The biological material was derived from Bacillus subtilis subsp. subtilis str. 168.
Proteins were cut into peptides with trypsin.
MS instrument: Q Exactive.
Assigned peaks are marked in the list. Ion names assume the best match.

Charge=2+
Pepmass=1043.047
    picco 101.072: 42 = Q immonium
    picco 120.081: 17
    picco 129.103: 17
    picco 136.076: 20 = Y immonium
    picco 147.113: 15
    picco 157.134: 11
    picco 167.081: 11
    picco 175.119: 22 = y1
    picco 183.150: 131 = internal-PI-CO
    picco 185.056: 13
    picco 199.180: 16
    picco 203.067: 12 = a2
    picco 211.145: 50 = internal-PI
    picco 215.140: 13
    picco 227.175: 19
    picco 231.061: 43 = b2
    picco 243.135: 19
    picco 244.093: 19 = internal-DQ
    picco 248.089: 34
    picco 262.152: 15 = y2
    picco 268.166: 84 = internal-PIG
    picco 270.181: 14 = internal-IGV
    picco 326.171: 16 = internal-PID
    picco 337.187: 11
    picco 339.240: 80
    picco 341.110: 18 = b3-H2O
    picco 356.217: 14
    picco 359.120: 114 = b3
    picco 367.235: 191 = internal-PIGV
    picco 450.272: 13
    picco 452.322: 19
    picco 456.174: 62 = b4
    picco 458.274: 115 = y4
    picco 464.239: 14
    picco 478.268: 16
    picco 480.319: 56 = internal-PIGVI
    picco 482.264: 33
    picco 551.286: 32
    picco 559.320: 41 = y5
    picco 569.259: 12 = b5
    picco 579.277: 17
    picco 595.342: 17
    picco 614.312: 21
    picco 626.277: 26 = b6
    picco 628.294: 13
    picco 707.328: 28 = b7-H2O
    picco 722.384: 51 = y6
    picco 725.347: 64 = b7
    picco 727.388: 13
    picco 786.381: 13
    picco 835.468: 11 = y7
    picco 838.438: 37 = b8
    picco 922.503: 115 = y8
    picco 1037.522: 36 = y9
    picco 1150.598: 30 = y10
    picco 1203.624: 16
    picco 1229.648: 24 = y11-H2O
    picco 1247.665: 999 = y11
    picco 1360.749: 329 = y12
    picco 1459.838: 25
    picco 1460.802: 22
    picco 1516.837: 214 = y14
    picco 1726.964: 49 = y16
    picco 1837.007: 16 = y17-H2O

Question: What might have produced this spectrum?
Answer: DDQPIGVIPIDSIYTPVSR (firm)

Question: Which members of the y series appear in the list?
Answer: y1, y2, y4, y5, y6, y7, y8, y9, y10, y11, y12, y14 and y16.

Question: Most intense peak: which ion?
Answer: m/z 1247.665 is y11: the last 11 residues (PIDSIYTPVSR), charge 1+.